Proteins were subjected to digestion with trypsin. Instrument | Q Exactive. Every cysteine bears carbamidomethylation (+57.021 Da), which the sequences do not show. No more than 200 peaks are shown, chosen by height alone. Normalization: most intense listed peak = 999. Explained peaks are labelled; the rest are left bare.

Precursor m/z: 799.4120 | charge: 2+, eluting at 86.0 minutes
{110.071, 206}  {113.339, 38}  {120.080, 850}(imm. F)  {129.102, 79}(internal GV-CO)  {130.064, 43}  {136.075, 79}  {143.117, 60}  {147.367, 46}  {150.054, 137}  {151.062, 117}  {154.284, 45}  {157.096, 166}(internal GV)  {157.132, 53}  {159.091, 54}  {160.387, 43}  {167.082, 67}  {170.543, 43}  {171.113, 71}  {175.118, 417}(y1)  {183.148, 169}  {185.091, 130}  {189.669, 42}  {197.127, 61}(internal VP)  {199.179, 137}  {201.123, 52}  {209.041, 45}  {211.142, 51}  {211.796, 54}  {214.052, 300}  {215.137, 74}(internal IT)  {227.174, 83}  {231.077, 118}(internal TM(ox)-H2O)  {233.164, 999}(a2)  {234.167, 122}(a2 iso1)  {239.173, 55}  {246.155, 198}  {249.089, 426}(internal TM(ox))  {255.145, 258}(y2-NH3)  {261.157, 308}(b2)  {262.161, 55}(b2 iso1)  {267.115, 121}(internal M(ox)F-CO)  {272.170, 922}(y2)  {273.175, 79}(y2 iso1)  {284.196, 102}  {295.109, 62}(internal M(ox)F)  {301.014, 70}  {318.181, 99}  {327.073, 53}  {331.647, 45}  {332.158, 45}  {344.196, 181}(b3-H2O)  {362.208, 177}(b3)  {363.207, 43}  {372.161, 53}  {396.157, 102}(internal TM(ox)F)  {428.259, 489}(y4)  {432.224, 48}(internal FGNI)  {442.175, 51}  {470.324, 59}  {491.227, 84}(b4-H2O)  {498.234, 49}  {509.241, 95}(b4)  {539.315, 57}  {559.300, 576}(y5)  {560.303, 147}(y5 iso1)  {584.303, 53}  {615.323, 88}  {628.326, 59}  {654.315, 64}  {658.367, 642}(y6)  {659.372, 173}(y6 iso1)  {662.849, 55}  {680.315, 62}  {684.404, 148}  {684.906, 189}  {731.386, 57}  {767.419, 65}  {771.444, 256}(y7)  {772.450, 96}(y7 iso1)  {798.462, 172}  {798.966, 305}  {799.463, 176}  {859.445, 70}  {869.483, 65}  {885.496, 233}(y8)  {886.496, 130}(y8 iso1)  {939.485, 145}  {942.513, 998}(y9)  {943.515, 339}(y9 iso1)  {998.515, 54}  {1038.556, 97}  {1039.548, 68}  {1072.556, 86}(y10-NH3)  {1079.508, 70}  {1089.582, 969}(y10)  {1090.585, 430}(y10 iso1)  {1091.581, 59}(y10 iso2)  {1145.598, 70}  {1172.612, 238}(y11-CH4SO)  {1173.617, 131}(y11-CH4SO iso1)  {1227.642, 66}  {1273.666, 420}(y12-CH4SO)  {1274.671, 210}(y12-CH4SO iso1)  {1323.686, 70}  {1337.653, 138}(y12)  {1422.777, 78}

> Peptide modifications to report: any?
Yep: oxidation on M4.

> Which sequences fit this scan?
FITM(ox)FGNIVMGVPR (confidence 99%)

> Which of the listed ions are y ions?
y1, y2, y4, y5, y6, y7, y8, y9, y10 and y12.

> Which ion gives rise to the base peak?
The ion at m/z 233.164 is a2, corresponding to the first 2 residues (FI), charge 1+, minus CO.